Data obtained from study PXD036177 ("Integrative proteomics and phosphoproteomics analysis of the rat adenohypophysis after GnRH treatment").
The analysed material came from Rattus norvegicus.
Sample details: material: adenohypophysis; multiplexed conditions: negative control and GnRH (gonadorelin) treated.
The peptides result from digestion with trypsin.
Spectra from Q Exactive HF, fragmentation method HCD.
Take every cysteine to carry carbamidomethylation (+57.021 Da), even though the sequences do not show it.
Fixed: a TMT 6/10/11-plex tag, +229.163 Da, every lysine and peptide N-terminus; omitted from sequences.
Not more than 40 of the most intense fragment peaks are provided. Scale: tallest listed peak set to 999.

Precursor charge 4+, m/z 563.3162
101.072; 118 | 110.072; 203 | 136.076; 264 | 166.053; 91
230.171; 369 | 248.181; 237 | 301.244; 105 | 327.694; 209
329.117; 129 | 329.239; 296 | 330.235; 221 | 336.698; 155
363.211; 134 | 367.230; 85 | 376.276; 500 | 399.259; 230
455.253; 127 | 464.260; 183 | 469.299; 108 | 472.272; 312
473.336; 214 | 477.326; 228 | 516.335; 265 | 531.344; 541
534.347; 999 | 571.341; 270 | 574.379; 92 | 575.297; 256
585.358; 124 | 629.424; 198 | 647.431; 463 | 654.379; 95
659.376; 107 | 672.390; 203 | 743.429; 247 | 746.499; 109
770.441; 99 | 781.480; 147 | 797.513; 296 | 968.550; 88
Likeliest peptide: NQVTATTADGSTQVIGTK, very strong
Mods: only the fixed ones
Backbone bonds with an ion: 9 of 17
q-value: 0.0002
Protein match: Dihydrolipoyl dehydrogenase, mitochondrial (Dld, Q6P6R2)
Protein positions: 160-177
Organism: Rattus norvegicus
Measured neutral mass: 2249.236 Da
Peak labels:
  101.072 Q immonium
  230.171 tag ion
  376.276 y1
  472.272 b2
  477.326 y2
  516.335 y3-H2O
  534.347 y3
  571.341 b3
  629.424 y4-H2O
  647.431 y4
  654.379 b4-H2O
  672.390 b4
  743.429 b5
  746.499 y5